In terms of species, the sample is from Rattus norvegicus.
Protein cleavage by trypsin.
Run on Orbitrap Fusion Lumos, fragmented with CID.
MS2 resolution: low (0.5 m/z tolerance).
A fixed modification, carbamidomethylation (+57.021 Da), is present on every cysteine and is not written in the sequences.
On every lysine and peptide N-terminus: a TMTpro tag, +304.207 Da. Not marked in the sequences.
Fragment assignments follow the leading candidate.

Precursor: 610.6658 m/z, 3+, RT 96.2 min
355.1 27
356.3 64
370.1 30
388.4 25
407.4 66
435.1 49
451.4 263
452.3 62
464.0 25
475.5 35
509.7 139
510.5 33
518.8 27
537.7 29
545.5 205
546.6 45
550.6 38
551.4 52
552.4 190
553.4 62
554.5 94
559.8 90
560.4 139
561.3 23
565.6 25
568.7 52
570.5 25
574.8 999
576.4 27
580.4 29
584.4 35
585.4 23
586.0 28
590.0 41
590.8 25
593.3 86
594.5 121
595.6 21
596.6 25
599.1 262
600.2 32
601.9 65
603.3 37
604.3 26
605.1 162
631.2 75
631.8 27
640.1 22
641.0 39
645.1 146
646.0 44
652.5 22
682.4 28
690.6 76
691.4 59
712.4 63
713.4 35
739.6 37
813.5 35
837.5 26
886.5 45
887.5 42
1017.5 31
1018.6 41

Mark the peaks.
451.4 is y1; 552.4 is y2; 712.4 is y3; 813.5 is y4; 652.5 is b3; 739.6 is b4; 886.5 is b5; 1017.5 is b6; 509.7 is b6²⁺; 559.8 is b7²⁺; 605.1 is prec-H2O³⁺; 452.3 is y1 13C; 553.4 is y2 13C; 713.4 is y3 13C

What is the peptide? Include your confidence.
YALSFMTCTK (prob. 0.99)